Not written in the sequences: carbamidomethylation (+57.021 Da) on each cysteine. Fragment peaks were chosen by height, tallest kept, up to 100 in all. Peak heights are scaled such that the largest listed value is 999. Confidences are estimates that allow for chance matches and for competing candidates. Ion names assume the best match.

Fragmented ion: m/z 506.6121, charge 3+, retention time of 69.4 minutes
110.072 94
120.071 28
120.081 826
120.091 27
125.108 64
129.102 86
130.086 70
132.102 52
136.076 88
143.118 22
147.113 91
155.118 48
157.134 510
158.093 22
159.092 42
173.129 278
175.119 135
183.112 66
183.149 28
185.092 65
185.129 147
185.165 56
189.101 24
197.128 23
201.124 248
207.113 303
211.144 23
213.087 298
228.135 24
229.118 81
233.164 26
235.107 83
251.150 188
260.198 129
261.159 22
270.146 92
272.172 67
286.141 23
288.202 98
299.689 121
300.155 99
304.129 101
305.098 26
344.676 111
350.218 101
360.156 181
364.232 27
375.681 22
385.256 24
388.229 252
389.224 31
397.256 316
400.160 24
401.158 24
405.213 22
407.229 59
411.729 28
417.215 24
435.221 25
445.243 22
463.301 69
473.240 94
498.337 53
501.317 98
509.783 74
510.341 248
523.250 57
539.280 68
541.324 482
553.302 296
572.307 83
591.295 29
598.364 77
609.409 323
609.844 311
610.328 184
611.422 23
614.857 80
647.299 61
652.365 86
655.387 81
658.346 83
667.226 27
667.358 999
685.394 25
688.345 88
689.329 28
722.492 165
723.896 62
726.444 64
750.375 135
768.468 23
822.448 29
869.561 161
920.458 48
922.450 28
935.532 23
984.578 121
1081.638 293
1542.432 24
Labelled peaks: 175.119 y1 +R | 388.229 y4 +GGV | 501.317 y5 +L | 598.364 y6 +P | 299.689 y6++ | 655.387 y7 +G | 768.468 y8 +I | 509.783 y10++ +VE[+21.9819] | 553.302 y11++ +S | 609.844 y12++ +L | 667.358 y13++ +D | 445.243 y13+++ | 723.896 y14++ +L | 185.129 b2 +AL | 300.155 b3 +D | 750.375 b7 | 920.458 b9 +IG | 158.093 y1-NH3 | 658.346 y13-H2O++ | 157.134 a2 | 228.135 int. LGG
Peptide matches:
1. ALDLSVEIGPLGGVR plus a sodium ion in place of a proton (+21.982 Da), site not determined - high, 90%
Organism: Psylliodes chrysocephalus

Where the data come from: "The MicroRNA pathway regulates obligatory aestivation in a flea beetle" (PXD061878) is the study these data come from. This sample is of Psylliodes chrysocephalus origin. Sample details: material: whole body, adult females (pool of 4). The sample was digested using trypsin. MS instrument: Q Exactive | fragmentation: HCD.